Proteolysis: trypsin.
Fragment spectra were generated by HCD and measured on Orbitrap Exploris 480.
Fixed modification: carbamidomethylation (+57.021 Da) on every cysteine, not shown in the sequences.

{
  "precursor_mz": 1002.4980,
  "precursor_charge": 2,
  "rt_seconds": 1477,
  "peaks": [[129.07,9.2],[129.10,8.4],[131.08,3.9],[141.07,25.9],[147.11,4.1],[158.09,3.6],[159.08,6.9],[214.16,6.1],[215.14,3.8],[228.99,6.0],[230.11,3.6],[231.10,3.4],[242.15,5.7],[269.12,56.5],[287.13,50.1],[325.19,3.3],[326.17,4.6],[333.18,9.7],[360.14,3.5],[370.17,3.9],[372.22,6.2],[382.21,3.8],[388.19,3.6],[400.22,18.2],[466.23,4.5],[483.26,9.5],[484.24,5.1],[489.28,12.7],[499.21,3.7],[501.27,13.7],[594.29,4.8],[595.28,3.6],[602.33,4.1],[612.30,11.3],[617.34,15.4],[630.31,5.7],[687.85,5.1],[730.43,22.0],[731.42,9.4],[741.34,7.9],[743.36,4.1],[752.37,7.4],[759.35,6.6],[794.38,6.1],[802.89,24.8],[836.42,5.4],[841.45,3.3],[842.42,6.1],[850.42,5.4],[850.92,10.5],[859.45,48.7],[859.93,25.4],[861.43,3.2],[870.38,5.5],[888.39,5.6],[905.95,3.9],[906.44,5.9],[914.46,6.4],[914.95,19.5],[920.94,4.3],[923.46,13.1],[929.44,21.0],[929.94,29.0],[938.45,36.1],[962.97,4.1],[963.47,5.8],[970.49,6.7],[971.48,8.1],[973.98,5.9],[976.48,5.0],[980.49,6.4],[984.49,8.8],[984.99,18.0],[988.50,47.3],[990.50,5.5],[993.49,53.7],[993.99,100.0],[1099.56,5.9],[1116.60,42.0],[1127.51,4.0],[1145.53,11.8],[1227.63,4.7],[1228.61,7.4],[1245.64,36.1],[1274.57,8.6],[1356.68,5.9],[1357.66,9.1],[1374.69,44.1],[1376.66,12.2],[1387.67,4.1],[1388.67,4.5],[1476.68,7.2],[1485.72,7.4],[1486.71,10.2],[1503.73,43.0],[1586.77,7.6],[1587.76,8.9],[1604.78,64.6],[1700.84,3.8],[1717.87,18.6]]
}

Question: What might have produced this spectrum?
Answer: GTQLTEEEKEELQRGEK - almost certain, 99%

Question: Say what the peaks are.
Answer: 147.11 y1 | 333.18 y3 | 489.28 y4 | 617.34 y5 | 730.43 y6 | 988.50 y8 | 1116.60 y9 | 1245.64 y10 | 1374.69 y11 | 687.85 y11^2 | 1503.73 y12 | 752.37 y12^2 | 1604.78 y13 | 802.89 y13^2 | 1717.87 y14 | 923.46 y15^2 | 973.98 y16^2 | 159.08 b2 | 287.13 b3 | 400.22 b4 | 501.27 b5 | 630.31 b6 | 759.35 b7 | 888.39 b8 | 1145.53 b10 | 1274.57 b11 | 1387.67 b12 | 836.42 b14^2 | 929.44 b16^2 | 129.10 y1-H2O | 841.45 y7-H2O | 970.49 y8-H2O | 971.48 y8-NH3 | 1227.63 y10-H2O | 1228.61 y10-NH3 | 1356.68 y11-H2O | 1357.66 y11-NH3 | 1485.72 y12-H2O | 1486.71 y12-NH3 | 743.36 y12-H2O^2 | 1586.77 y13-H2O | 1587.76 y13-NH3 | 794.38 y13-NH3^2 | 1700.84 y14-NH3 | 850.42 y14-H2O^2 | 850.92 y14-NH3^2 | 914.46 y15-H2O^2 | 914.95 y15-NH3^2 | 141.07 b2-H2O | 269.12 b3-H2O | 382.21 b4-H2O | 483.26 b5-H2O | 484.24 b5-NH3 | 612.30 b6-H2O | 741.34 b7-H2O | 870.38 b8-H2O | 1127.51 b10-H2O | 131.08 a2 | 372.22 a4 | 993.49 prec-H2O^2 | 993.99 prec-NH3^2 | 214.16 int QL-CO | 215.14 int LT | 230.11 int TQ | 231.10 int TE | 242.15 int QL | 360.14 int TEE | 929.94 b16^2 iso1 | 1388.67 b12 iso1